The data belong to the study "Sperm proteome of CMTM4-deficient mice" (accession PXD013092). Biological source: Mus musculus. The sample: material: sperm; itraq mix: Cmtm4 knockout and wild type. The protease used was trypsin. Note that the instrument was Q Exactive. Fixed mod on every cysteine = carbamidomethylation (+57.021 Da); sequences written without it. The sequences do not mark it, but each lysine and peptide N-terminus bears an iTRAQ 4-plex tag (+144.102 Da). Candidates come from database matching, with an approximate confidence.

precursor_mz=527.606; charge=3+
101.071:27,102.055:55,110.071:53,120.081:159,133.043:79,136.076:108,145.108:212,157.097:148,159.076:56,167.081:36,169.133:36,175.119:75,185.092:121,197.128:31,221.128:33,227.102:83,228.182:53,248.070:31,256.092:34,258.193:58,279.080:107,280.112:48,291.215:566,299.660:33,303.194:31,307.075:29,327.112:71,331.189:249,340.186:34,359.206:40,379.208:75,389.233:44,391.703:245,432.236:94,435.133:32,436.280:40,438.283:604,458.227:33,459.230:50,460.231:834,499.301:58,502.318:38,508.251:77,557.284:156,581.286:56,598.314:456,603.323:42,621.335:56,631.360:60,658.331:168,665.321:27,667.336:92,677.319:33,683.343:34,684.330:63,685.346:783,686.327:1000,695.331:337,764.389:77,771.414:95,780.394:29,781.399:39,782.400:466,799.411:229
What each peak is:
ion	m/z
y1	291.215
y2	438.283
y3	598.314
y3 2+	299.660
y4	685.346
y5	782.400
y5 2+	391.703
b1	331.189
b2	460.231
b3	557.284
b4	686.327
b5	799.411
y3-NH3	581.286
y4-H2O	667.336
y5-H2O	764.389
b5-H2O	781.399
a1	303.194
a2	432.236
a4	658.331
a5	771.414
int(PS-CO)	157.097
int(PS-H2O)	167.081
int(PS)	185.092
int(EP)	227.102
int(SC)	248.070
int(PEL)	340.186
imm. E	102.055
imm. F	120.081
imm. C(cam)	133.043
tag ion	145.108
ID: WEPELPSCFK
ID confidence: 99%
PTMs: only the fixed ones
Calculated monoisotopic mass: 1579.7948 Da
Explained intensity: 78%
Cleavages seen: 9 of 9
Observed mass: 1579.796 Da